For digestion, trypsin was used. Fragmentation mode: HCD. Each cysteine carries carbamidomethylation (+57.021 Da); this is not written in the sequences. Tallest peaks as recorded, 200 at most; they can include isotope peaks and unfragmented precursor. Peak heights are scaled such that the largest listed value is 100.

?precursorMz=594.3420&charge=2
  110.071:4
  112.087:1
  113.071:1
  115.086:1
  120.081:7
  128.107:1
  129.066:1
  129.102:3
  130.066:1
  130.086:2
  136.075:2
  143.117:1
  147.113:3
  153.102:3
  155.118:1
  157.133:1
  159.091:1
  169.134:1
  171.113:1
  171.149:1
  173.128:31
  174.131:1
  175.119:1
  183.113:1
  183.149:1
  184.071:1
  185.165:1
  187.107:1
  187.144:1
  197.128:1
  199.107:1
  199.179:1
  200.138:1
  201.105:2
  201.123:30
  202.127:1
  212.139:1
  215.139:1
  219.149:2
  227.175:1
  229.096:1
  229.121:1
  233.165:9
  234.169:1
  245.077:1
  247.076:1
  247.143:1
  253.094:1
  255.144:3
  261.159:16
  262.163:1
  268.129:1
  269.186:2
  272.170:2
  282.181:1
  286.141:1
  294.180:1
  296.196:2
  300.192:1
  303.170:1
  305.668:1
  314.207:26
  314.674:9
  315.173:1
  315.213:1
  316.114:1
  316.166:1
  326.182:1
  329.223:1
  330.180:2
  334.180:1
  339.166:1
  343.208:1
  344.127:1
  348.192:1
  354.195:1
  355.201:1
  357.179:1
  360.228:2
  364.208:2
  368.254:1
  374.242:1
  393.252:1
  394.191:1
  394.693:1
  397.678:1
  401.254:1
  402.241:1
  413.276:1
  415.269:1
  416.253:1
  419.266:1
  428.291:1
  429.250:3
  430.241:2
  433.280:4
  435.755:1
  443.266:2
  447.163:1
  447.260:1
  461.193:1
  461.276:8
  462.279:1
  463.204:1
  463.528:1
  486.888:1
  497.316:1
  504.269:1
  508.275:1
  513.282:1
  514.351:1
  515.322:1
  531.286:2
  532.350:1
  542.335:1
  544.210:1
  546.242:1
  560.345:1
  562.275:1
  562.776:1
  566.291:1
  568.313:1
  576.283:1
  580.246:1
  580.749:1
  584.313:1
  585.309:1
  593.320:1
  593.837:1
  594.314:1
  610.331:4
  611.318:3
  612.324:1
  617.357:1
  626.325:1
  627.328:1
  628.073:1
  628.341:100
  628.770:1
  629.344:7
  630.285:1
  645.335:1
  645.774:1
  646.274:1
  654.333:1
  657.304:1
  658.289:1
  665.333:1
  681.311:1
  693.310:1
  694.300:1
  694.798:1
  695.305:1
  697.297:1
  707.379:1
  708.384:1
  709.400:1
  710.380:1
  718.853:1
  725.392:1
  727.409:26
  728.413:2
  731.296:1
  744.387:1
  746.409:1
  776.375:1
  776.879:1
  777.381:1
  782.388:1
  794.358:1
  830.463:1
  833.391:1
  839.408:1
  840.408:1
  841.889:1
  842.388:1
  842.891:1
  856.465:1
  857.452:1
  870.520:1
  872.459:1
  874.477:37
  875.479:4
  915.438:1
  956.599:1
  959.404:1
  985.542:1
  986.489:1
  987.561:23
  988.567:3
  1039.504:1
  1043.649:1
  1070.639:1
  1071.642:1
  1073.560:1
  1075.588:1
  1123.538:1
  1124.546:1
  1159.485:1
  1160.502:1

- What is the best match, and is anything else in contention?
  SILFVPTSAPR (secure)

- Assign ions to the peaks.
  175.119  y1
272.170  y2
343.208  y3
430.241  y4
531.286  y5
628.341  y6
314.674  y6^2
727.409  y7
364.208  y7^2
874.477  y8
987.561  y9
201.123  b2
314.207  b3
461.276  b4
560.345  b5
255.144  y2-NH3
326.182  y3-NH3
513.282  y5-H2O
610.331  y6-H2O
611.318  y6-NH3
305.668  y6-H2O^2
709.400  y7-H2O
710.380  y7-NH3
856.465  y8-H2O
857.452  y8-NH3
183.113  b2-H2O
296.196  b3-H2O
443.266  b4-H2O
542.335  b5-H2O
173.128  a2
433.280  a4
532.350  a5
169.134  int VP-CO
171.113  int PT-CO
197.128  int VP
199.107  int PT
199.179  int IL-CO
219.149  int FV-CO
227.175  int IL
233.165  int LF-CO
247.143  int FV
261.159  int LF
268.129  int PTS-H2O
286.141  int PTS
357.179  int PTSA
360.228  int LFV
374.242  int ILF
112.087  imm(R-NH3)
120.081  imm(F)
174.131  a2 13C
202.127  b2 13C
234.169  int LF-CO 13C
262.163  int LF 13C
315.173  y6^2 13C
315.213  b3 13C
462.279  b4 13C
612.324  y6-NH3 13C
629.344  y6 13C
728.413  y7 13C
875.479  y8 13C
988.567  y9 13C

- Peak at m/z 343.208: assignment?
  For m/z 343.208, the assignment is y3: the last 3 residues (APR), charge 1+.

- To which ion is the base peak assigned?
  It is y6 at m/z 628.341: the last 6 residues (PTSAPR), charge 1+.

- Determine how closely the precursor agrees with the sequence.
  m/z (calc) = 594.3428; error = -1.3 ppm.